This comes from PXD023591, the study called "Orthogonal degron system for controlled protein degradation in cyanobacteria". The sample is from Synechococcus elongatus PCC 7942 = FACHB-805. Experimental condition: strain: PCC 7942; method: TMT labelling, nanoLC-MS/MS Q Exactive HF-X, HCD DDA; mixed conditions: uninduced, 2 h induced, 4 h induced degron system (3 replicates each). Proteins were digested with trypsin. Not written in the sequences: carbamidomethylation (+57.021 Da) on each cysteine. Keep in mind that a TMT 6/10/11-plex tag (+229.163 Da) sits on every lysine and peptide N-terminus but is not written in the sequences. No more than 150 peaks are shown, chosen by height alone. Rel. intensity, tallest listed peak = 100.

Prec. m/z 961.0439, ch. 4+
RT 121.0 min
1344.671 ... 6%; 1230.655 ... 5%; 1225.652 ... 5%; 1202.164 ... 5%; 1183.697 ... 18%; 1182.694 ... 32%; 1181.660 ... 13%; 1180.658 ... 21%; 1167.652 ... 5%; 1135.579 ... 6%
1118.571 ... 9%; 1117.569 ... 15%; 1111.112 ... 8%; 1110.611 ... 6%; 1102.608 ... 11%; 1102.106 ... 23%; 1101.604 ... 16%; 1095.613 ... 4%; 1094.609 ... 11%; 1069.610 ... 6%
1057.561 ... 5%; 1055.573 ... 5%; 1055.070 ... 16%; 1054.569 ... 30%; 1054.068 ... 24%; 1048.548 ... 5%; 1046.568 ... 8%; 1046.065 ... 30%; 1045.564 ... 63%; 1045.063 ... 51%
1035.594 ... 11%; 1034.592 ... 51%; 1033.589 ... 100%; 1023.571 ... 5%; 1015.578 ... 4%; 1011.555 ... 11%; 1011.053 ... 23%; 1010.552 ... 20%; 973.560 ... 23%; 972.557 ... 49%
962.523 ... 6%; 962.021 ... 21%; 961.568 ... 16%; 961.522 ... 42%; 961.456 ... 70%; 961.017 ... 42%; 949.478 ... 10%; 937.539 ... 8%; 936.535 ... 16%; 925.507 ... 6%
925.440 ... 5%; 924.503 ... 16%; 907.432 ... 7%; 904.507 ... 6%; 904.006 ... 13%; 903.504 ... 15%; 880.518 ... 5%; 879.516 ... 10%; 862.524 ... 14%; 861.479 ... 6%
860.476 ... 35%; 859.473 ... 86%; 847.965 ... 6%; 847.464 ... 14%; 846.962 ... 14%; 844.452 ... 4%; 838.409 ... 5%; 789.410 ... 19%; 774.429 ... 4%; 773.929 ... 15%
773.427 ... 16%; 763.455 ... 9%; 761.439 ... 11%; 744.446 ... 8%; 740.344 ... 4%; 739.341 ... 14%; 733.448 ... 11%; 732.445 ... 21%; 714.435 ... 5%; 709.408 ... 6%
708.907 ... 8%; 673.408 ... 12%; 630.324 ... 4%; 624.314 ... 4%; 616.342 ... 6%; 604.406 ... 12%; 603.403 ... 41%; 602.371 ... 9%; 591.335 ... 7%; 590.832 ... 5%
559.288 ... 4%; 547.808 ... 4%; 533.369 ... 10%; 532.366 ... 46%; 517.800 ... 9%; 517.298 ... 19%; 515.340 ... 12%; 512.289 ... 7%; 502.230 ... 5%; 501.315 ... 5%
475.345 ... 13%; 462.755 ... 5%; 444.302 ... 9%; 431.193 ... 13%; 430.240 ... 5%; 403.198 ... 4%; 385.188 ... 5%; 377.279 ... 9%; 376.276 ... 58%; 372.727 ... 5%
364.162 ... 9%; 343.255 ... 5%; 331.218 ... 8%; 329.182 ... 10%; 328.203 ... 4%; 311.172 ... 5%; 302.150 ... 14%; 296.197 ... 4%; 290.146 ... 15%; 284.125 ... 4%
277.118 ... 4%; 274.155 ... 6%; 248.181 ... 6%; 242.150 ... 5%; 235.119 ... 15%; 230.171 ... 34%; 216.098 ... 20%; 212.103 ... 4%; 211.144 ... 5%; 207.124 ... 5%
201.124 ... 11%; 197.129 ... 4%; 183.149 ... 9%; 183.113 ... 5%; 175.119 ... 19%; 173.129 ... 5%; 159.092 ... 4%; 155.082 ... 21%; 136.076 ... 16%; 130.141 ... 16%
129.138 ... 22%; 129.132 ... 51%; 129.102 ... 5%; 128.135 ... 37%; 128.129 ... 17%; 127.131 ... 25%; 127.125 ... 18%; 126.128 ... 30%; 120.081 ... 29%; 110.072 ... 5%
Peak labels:
376.276,y1
475.345,y2
532.366,y3
603.403,y4
732.445,y5
879.516,y6
936.535,y7
1033.589,y8
517.298,y8(2+)
1180.658,y9
590.832,y9(2+)
331.218,b1
444.302,b2
515.340,b3
602.371,b4
673.408,b5
744.446,b6
859.473,b7
972.557,b8
1069.610,b9
1182.694,b10
708.907,b12(2+)
773.427,b13(2+)
846.962,b14(2+)
903.504,b15(2+)
1010.552,b17(2+)
1054.068,b18(2+)
1110.611,b19(2+)
714.435,y5-18
1015.578,y8-18
1045.063,b18-18(2+)
1101.604,b19-18(2+)
155.082,PG internal
173.129,SL-28 internal
183.113,SL-18 internal
183.149,IP-28 internal
201.124,SL internal
207.124,PH-28 internal
211.144,IP internal
216.098,SQ internal
235.119,PH internal
242.150,QL internal
277.118,EF internal
302.150,FPG internal
311.172,ISQ-18 internal
329.182,ISQ internal
364.162,PHE internal
431.193,PGFE internal
502.230,PGFEA internal
624.314,PHEFL internal
739.341,PHEFLD internal
110.072,immonium H
120.081,immonium F
230.171,cleaved tag
126.128,reporter
127.125,reporter
127.131,reporter
128.129,reporter
128.135,reporter
129.132,reporter
129.138,reporter
130.141,reporter
377.279,y1 M+1
517.800,y8(2+) M+1
533.369,y3 M+1
604.406,y4 M+1
709.408,b12(2+) M+1
733.448,y5 M+1
740.344,PHEFLD internal M+1
773.929,b13(2+) M+1
774.429,b13(2+) M+2
847.464,b14(2+) M+1
847.965,b14(2+) M+2
860.476,b7 M+1
861.479,b7 M+2
880.518,y6 M+1
904.006,b15(2+) M+1
904.507,b15(2+) M+2
937.539,y7 M+1
973.560,b8 M+1
1011.053,b17(2+) M+1
1011.555,b17(2+) M+2
1034.592,y8 M+1
1035.594,y8 M+2
1045.564,b18-18(2+) M+1
1046.065,b18-18(2+) M+2
1046.568,b18-18(2+) M+3
1054.569,b18(2+) M+1
1055.070,b18(2+) M+2
1055.573,b18(2+) M+3
1102.106,b19-18(2+) M+1
1102.608,b19-18(2+) M+2
1111.112,b19(2+) M+1
1181.660,y9 M+1
1183.697,b10 M+1
Candidates, best first:
1) TIASAADIPLPHEFLDVSLISQLFPGFEAGVK | 90%
Elemental formula: C174[13C]8H284N38[15N]2O50
Monoisotopic mass: 3840.1119 Da
Error: +9.0 ppm
Backbone bonds with an ion: 26 of 31
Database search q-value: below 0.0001
From protein: Photosystem I P700 chlorophyll a apoprotein A1 (psaA, Q31LJ0)
Residues: 242-273
Taxon: Synechococcus elongatus
Observed mass: 3840.146 Da
Probably mixed in: VFDGLYVAMIQAGETGGVLDDVLNR, charge 3, m/z 961.18; its peaks: y1 175.119, y4 501.315, b3 591.335, y5 616.342, b5 761.439, y7 844.452, b6 924.503, b7 1023.571, y10 1057.561, b8 1094.609, b9 1225.652, y13 1344.671